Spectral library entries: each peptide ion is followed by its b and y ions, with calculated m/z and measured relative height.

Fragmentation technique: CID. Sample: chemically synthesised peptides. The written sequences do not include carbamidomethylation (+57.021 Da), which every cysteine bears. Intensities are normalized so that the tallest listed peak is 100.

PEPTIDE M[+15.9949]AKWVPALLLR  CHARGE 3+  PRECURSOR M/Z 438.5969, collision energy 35
175.119 2 y1
201.147 3 y3²⁺
257.689 5 y4²⁺
288.203 9 y2
316.665 8 b5²⁺
341.734 100 y6²⁺
365.191 10 b6²⁺
391.268 1 y7²⁺
400.710 16 b7²⁺
401.287 28 y3
457.252 15 b8²⁺
513.794 6 b9²⁺
514.371 22 y4
533.254 3 b4
548.355 2 y9²⁺
570.336 1 b10²⁺
583.874 1 y10²⁺
585.408 9 y5
632.323 41 b5
682.461 17 y6
800.412 6 b7
913.496 1 b8

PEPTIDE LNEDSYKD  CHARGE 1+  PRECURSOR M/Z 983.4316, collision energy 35
357.177 4 b3
425.203 18 y3
472.204 10 b4
512.235 79 y4
559.236 17 b5
627.262 46 y5
722.299 100 b6
756.305 53 y6
850.394 70 b7
870.348 29 y7

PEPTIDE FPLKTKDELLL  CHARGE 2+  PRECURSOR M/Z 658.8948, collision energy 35
245.186 8 y2
358.270 6 y3
480.263 2 b8²⁺
486.307 5 b4
487.313 4 y4
536.805 17 b9²⁺
585.361 31 y10²⁺
587.355 3 b5
593.348 100 b10²⁺
602.340 14 y5
715.450 3 b6
730.435 2 y6
830.477 3 b7
831.482 8 y7
959.577 7 y8
1072.661 11 y9

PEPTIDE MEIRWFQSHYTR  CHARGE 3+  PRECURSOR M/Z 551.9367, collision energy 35
175.119 4 y1
261.090 19 b2
265.641 1 b4²⁺
276.167 11 y2
288.648 16 y4²⁺
332.164 16 y5²⁺
374.174 1 b3
396.193 2 y6²⁺
432.215 2 b6²⁺
439.230 58 y3
469.728 4 y7²⁺
496.245 13 b7²⁺
530.276 16 b4
539.761 10 b8²⁺
562.767 1 y8²⁺
576.289 41 y4
608.290 12 b9²⁺
640.818 19 y9²⁺
663.321 66 y5
689.822 11 b10²⁺
697.360 100 y10²⁺
716.355 8 b5
740.346 6 b11²⁺
761.881 78 y11²⁺
791.379 16 y6
863.423 16 b6
991.482 11 b7
1078.514 10 b8

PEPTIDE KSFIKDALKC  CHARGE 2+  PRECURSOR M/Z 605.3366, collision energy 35
179.048 5 y1
216.134 2 b2
307.143 11 y2
420.228 3 y3
424.239 2 y7²⁺
476.287 8 b4
491.265 15 y4
497.773 6 y8²⁺
516.316 100 b9²⁺
541.289 52 y9²⁺
719.409 11 b6
734.387 18 y6
790.446 6 b7
847.471 8 y7
903.530 61 b8
994.539 12 y8
1031.625 26 b9
1081.571 23 y9

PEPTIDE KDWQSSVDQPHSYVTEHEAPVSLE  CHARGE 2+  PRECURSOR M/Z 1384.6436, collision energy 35
430.208 2 b3
544.298 23 y5
558.267 2 b4
615.335 13 y6
645.299 4 b5
732.331 3 b6
744.377 2 y7
779.850 5 b13²⁺
799.378 2 y14²⁺
829.384 1 b14²⁺
831.400 12 b7
879.908 2 b15²⁺
881.436 24 y8
911.934 1 y16²⁺
944.429 1 b16²⁺
946.427 100 b8
969.447 2 y17²⁺
1010.479 7 y9
1012.958 7 b17²⁺
1018.982 2 y18²⁺
1062.498 4 y19²⁺
1074.485 34 b9
1077.480 12 b18²⁺
1106.014 4 y20²⁺
1111.527 22 y10
1112.998 39 b19²⁺
1161.525 13 b20²⁺
1170.043 3 y21²⁺
1171.538 5 b10
1210.595 54 y11
1254.575 26 b22²⁺
1263.083 51 y22²⁺
1308.597 23 b11
1311.117 56 b23²⁺
1320.596 33 y23²⁺
1373.658 6 y12

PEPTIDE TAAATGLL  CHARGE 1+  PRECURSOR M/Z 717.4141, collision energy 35
244.129 2 b3
315.166 5 b4
403.255 12 y4
416.214 10 b5
473.235 9 b6
474.292 10 y5
545.329 14 y6
586.320 100 b7

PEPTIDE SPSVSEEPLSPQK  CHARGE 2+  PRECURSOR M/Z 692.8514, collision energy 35
272.124 4 b3
335.200 8 y6²⁺
371.193 7 b4
372.224 33 y3
458.225 5 b5
459.256 17 y4
507.759 3 y9²⁺
572.340 2 y5
587.267 7 b6
600.809 5 y11²⁺
649.335 11 y12²⁺
669.393 56 y6
716.310 19 b7
798.436 29 y7
926.447 12 b9
927.478 27 y8
1013.479 28 b10
1014.510 100 y9
1113.579 11 y10
1200.611 13 y11
1238.590 5 b12

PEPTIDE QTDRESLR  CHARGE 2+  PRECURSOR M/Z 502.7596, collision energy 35
175.119 27 y1
230.114 2 b2
288.203 6 y2
330.693 100 y5²⁺
345.140 3 b3
359.162 4 b6²⁺
375.235 33 y3
388.206 26 y6²⁺
415.704 5 b7²⁺
438.730 8 y7²⁺
630.284 17 b5
660.379 4 y5
717.316 4 b6
830.400 23 b7

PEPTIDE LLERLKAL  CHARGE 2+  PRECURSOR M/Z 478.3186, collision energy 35
203.139 17 y2
227.175 13 b2
313.205 1 b5²⁺
331.234 4 y3
356.218 4 b3
365.235 8 y6²⁺
377.253 16 b6²⁺
412.771 100 b7²⁺
421.777 43 y7²⁺
444.318 2 y4
512.319 5 b4
600.419 7 y5
625.403 8 b5
729.462 40 y6
753.498 46 b6
824.535 6 b7
842.546 7 y7

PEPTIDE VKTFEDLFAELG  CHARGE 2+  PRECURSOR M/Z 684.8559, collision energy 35
228.171 3 b2
318.166 5 y3
389.203 10 y4
476.287 3 b4
526.277 5 b9²⁺
536.271 22 y5
590.798 72 b10²⁺
605.329 16 b5
635.322 8 y11²⁺
647.340 100 b11²⁺
649.356 14 y6
720.356 9 b6
764.383 6 y7
833.440 29 b7
893.425 4 y8
980.509 41 b8
1040.494 1 y9
1051.546 28 b9
1141.541 9 y10
1180.589 80 b10

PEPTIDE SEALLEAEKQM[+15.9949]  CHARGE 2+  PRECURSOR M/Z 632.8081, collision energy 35
217.082 14 b2
288.119 38 b3
294.112 18 y2
311.647 9 y5²⁺
401.203 37 b4
422.207 63 y3
432.710 5 y7²⁺
486.256 13 b9²⁺
489.252 7 y8²⁺
514.287 51 b5
524.771 25 y9²⁺
550.285 4 b10²⁺
551.249 66 y4
589.292 5 y10²⁺
622.286 87 y5
643.330 14 b6
714.367 30 b7
751.329 100 y6
843.409 42 b8
864.413 63 y7
971.504 22 b9
977.497 14 y8
1048.534 7 y9
1099.563 37 b10

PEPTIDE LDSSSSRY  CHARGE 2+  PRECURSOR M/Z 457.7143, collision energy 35
182.081 32 y1
229.118 50 b2
316.150 11 b3
338.182 3 y2
343.659 6 y6²⁺
367.177 12 b7²⁺
403.182 5 b4
425.214 22 y3
490.214 3 b5
512.246 43 y4
599.278 18 y5
686.310 100 y6
733.348 29 b7
801.337 10 y7

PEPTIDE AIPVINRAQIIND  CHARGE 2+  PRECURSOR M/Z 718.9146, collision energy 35
248.088 16 y2
282.181 1 b3
361.172 19 y3
381.250 3 b4
474.256 17 y4
482.290 4 b9²⁺
494.334 4 b5
528.793 2 y9²⁺
538.832 28 b10²⁺
578.328 2 y10²⁺
595.374 31 b11²⁺
602.314 14 y5
608.377 3 b6
626.854 100 y11²⁺
652.396 36 b12²⁺
673.352 9 y6
683.396 7 y12²⁺
764.478 7 b7
829.453 3 y7
835.515 16 b8
943.496 5 y8
963.573 37 b9
1056.580 4 y9
1076.657 46 b10
1189.742 36 b11
1252.701 4 y11